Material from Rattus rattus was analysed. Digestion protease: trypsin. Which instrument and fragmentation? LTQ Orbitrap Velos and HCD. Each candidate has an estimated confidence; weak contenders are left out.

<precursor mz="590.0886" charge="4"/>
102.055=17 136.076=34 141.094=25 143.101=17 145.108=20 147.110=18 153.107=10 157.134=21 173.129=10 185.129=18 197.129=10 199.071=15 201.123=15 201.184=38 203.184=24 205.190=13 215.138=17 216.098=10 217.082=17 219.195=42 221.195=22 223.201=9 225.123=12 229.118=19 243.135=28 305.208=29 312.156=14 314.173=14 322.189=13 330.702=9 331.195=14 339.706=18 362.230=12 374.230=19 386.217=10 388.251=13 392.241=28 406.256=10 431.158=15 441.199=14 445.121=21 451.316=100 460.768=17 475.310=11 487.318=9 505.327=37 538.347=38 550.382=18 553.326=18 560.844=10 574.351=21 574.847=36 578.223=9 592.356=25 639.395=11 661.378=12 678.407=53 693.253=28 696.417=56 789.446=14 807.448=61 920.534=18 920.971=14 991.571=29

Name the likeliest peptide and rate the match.
[iTRAQ8plex]-SLSSQLALELDTVGTSK[iTRAQ8plex] - secure

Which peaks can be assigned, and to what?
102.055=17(E immonium) 136.076=34(?) 141.094=25(?) 143.101=17(?) 145.108=20(?) 147.110=18(?) 153.107=10(?) 157.134=21(?) 173.129=10(?) 185.129=18(?) 197.129=10(?) 199.071=15(?) 201.123=15(?) 201.184=38(?) 203.184=24(?) 205.190=13(?) 215.138=17(?) 216.098=10(?) 217.082=17(?) 219.195=42(?) 221.195=22(?) 223.201=9(?) 225.123=12(?) 229.118=19(?) 243.135=28(?) 305.208=29(whole tag) 312.156=14(?) 314.173=14(ALE internal) 322.189=13(?) 330.702=9(?) 331.195=14(?) 339.706=18(y4-18(2+)) 362.230=12(?) 374.230=19(?) 386.217=10(?) 388.251=13(?) 392.241=28(b1) 406.256=10(?) 431.158=15(?) 441.199=14(?) 445.121=21(?) 451.316=100(y1) 460.768=17(?) 475.310=11(?) 487.318=9(b2-18) 505.327=37(b2) 538.347=38(y2) 550.382=18(?) 553.326=18(?) 560.844=10(?) 574.351=21(b3-18) 574.847=36(?) 578.223=9(?) 592.356=25(b3) 639.395=11(y3) 661.378=12(b4-18) 678.407=53(y4-18) 693.253=28(?) 696.417=56(y4) 789.446=14(b5-18) 807.448=61(b5) 920.534=18(b6) 920.971=14(?) 991.571=29(b7)

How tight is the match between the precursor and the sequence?
Compared with the calculated m/z (590.0900), the error amounts to -2.5 ppm.

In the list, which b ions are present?
b1, b2, b3, b5, b6 and b7.

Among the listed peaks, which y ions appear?
y1, y2, y3 and y4.